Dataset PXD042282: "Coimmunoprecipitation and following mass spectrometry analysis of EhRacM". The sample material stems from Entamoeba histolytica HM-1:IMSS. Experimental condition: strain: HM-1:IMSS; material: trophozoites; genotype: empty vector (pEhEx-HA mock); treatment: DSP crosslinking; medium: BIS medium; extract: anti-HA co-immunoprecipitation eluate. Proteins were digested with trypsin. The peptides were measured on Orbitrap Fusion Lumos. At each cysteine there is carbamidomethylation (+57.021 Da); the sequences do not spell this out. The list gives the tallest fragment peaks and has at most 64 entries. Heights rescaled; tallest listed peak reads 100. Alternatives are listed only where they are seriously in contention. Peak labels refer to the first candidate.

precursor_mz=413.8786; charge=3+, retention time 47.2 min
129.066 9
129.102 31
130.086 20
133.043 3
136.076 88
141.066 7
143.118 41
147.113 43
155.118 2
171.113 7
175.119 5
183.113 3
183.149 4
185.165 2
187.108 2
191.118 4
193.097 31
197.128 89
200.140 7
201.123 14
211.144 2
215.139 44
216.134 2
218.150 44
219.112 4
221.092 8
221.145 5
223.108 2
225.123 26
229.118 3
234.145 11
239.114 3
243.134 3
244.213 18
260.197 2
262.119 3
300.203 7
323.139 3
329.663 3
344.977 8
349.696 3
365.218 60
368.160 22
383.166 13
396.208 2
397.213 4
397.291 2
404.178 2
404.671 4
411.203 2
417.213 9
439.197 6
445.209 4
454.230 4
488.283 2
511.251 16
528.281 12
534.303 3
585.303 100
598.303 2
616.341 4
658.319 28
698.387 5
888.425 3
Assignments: y1 +K at 147.113 | y2 +S at 234.145 | y3 +Y at 397.213 | y7 at 888.425 | b2 +LT at 215.139 | y1-18 at 129.102 | y1-17 at 130.086 | y2-18 at 216.134 | b2-18 at 197.128 | Imm-C(cam) at 133.043 | Imm-Y at 136.076
Match: LTHFACLYSK
Posterior probability: 98%
Modified residues: only the fixed ones; Cleavages seen: 5 of 9; Protein match: Glucosamine-6-phosphate isomerase, putative (EHI_174640, C4LZK9); Protein positions: 433-442; Taxon: Entamoeba histolytica; Neutral mass: 1238.614 Da
Likely co-fragmented peptide: ELGYFAK, charge 2, m/z 414.22; its peaks: y2 at 218.150 | b2 at 243.134 | y3 at 365.218 | y4 at 528.281 | y5 at 585.303 | y6 at 698.387